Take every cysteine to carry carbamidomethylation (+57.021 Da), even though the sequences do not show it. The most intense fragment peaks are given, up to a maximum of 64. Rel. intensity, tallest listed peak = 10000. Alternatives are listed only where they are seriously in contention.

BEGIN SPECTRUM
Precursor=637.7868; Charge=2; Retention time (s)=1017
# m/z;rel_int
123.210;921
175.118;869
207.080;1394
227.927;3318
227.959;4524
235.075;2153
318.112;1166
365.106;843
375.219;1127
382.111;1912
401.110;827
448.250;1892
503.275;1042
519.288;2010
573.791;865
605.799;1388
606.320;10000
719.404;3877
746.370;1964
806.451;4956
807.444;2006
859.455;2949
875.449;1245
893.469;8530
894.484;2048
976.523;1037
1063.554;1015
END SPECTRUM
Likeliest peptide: M[+15.9949]SM[+15.9949]SSISAATTR
Posterior probability: 90%
Formula: C48H87N15O21S2; Calculated monoisotopic mass: 1273.5642 Da; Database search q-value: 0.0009; Protein: Serine/threonine-protein kinase 32C (Stk32c, A0AAX6NWU2); Taxon: Heterocephalus glaber; Observed mass: 1273.559 Da; Stretches of unproven order: M1-S2, A9-T11
Peak assignments: 175.118 is y1, 207.080 is a2, 235.075 is b2, 318.112 is b3-CH4SO, 382.111 is b3, 448.250 is y4, 519.288 is y5, 606.320 is y6, 719.404 is y7, 875.449 is y9-H2O, 893.469 is y9

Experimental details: Species in the dataset: Mus musculus and Heterocephalus glaber. The study asks how naked mole-rat hearts handle glycogen under anoxia and whether amylase protein is present in naked mole-rat and mouse organs. Heart, liver and brain homogenates from both species were separated by SDS-PAGE, and bands in the expected amylase size ranges were excised and analysed by proteomics to verify amylase. Recorded for this sample: extract: in-gel tryptic digest. Protease: trypsin. Run on Orbitrap Exploris 480, fragmented with HCD.